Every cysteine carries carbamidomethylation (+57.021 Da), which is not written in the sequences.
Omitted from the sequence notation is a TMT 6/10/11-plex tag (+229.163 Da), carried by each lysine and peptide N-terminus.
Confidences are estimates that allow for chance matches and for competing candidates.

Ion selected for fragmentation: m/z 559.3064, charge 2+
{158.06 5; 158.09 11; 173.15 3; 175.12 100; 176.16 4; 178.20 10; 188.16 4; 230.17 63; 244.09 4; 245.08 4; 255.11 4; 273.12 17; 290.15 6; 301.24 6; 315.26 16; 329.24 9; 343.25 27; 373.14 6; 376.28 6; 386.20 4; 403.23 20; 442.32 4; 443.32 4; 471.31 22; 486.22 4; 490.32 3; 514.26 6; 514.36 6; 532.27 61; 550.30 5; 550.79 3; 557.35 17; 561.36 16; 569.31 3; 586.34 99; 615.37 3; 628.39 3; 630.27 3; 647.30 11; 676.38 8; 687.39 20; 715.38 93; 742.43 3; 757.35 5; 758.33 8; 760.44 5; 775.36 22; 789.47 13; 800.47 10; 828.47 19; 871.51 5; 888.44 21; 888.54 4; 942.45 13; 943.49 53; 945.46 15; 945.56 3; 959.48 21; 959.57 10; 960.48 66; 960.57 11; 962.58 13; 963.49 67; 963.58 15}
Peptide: LQDEIDR
Confidence: 99%
Formula: C44[13C]4H81N12[15N]O17; Monoisotopic mass: 1116.5978 Da; Matched intensity: 65%; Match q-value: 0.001; Observed mass: 1116.598 Da; Residues the ladder does not order: none
Matched peaks:
158.09 y1-NH3
175.12 y1
230.17 whole tag
244.09 int. QD
245.08 int. DE
273.12 y2-NH3
290.15 y2
315.26 a1
343.25 b1
373.14 int. QDE
386.20 y3-NH3
403.23 y3
443.32 a2
471.31 b2
486.22 int. QDEI
514.26 y4-H2O
532.27 y4
550.30 parent-H2O^2+
550.79 parent-NH3^2+
569.31 b3-NH3
586.34 b3
630.27 y5-NH3
647.30 y5
687.39 a4
715.38 b4
757.35 y6-H2O
758.33 y6-NH3
775.36 y6
800.47 a5
828.47 b5
943.49 b6

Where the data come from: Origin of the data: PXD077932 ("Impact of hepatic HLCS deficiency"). The sample was obtained from Mus musculus. Conditions of this sample: run type: fraction series; material: liver; genotype: Hlcs floxed; time: 24 h fasted; tmt mix: eGFP-injected control and iCre-injected Hlcs liver knockout; fraction: 6. Proteins were proteolysed with trypsin. Acquired on Orbitrap Fusion Lumos with HCD.